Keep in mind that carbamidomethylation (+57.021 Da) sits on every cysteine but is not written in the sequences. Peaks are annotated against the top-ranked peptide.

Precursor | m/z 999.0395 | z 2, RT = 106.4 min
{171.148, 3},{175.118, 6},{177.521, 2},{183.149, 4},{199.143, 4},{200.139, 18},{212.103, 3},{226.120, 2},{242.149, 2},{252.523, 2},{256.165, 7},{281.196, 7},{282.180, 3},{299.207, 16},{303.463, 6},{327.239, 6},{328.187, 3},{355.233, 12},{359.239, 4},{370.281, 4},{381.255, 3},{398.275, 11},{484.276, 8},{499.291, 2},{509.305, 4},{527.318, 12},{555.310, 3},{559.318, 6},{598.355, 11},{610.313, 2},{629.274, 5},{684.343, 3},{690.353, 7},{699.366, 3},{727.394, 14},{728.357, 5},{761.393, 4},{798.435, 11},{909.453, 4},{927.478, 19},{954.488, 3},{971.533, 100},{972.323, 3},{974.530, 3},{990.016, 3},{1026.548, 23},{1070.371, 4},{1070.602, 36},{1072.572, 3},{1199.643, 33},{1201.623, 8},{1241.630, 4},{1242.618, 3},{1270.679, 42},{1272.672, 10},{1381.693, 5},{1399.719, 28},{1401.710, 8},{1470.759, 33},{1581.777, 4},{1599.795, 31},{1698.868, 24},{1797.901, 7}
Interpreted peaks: {"175.118": "y_1", "359.239": "y_3", "559.318": "y_5", "690.353": "y_6", "761.393": "y_7", "971.533": "y_9", "1070.602": "y_10", "1199.643": "y_11", "1270.679": "y_12", "1399.719": "y_13", "1470.759": "y_14", "1599.795": "y_15", "1698.868": "y_16", "200.139": "b_2", "299.207": "b_3", "398.275": "b_4", "527.318": "b_5", "598.355": "b_6", "727.394": "b_7", "798.435": "b_8", "927.478": "b_9", "1026.548": "b_10", "1581.777": "y_15-H2O", "281.196": "b_3-H2O", "282.180": "b_3-NH3", "509.305": "b_5-H2O", "370.281": "a_4", "171.148": "int(VV-CO)", "199.143": "int(VV)", "327.239": "int(KVV)", "328.187": "int(VVE)"}
First choice: AKVVEAEAEVPLAMAEALR (confidence 99%)
Precursor mass error: -0.9 ppm; Matched intensity: 79%; Bonds covered: 14 of 18; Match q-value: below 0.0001; Protein match: Flotillin-like protein FloA (floA, A0ABM5LZ58); Residues: 274-292; Organism: Bacillus atrophaeus; Residues whose order the peaks leave open: A1-K2, P11-L12, A15-E16, A17-L18

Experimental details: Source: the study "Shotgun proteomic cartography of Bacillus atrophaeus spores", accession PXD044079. Species of origin: Bacillus atrophaeus ATCC 9372. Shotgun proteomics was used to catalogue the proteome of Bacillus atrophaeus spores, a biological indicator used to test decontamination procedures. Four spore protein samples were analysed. Sample conditions: strain: ATCC 9372; material: spores; extract: SDS-PAGE single band, trypsin digest. Enzyme: trypsin. Mass spectrometer used: Q Exactive HF.